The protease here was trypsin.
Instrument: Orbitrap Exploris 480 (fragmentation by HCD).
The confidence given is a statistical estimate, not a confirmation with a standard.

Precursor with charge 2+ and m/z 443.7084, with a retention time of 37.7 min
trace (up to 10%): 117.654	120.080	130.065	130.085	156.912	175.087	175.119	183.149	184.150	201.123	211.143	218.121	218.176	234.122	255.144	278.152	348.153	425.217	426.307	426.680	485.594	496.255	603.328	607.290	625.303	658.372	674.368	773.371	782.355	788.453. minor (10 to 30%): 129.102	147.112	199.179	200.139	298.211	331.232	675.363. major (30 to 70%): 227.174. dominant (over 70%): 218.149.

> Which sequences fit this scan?
NFEAFMK - 0.98

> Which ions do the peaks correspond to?
imm. F at 120.08; y1-H2O at 129.10; y1-NH3 at 130.09; y1 at 147.11; a2 at 234.12; y2 at 278.15; int. FEA at 348.15; y3 at 425.22; y4 at 496.26; y5-H2O at 607.29; y5 at 625.30

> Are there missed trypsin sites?
There are none.

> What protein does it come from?
Fatty acid-binding protein, liver (FABP1, P07148), residues 14 to 20.